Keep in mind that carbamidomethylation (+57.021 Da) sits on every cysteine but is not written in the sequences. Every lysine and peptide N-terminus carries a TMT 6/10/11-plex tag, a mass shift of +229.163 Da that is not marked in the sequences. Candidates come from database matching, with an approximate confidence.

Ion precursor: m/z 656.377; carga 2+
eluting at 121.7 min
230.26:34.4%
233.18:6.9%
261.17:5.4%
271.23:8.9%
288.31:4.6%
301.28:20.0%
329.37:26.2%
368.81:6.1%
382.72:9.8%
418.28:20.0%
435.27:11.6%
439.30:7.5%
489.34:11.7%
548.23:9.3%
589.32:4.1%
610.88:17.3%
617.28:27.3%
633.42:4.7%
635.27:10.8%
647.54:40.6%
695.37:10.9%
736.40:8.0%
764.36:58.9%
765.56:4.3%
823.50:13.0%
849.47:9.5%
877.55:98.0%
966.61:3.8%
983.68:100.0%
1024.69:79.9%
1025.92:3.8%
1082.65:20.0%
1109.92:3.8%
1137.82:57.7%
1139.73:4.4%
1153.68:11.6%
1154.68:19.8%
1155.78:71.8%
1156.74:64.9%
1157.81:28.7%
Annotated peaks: {"288.31": "y_2+", "435.27": "y_3+", "548.23": "y_4+", "695.37": "y_5+", "823.50": "y_6+", "983.68": "y_7+", "329.37": "b_1+", "489.34": "b_2+", "617.28": "b_3+", "764.36": "b_4+", "877.55": "b_5+", "1024.69": "b_6+", "1137.82": "b_7+", "271.23": "y_2-NH3+", "418.28": "y_3-NH3+", "966.61": "y_7-NH3+", "301.28": "a_1+", "589.32": "a_3+", "736.40": "a_4+", "849.47": "a_5+", "647.54": "precursor-H2O++", "765.56": "b_4+ M+1"}
Call: VCQFIFLR
Certainty: 99%
PTMs: only the fixed ones | Matched intensity: 65% | Bond coverage: 7 of 7 | Organism: Paratrimastix pyriformis | Neutral mass: 1310.739 Da | Residues the ladder does not order: none

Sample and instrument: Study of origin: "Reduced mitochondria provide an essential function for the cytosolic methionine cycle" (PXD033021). Sample source (organism): Paratrimastix pyriformis. The sample: material: cells; tmt channels: differential centrifugation subcellular fractions (LOPIT). The proteins had been digested by trypsin. Precursors were fragmented using CID; instrument: Orbitrap Fusion. Expect fragment mass errors of up to 0.5 m/z.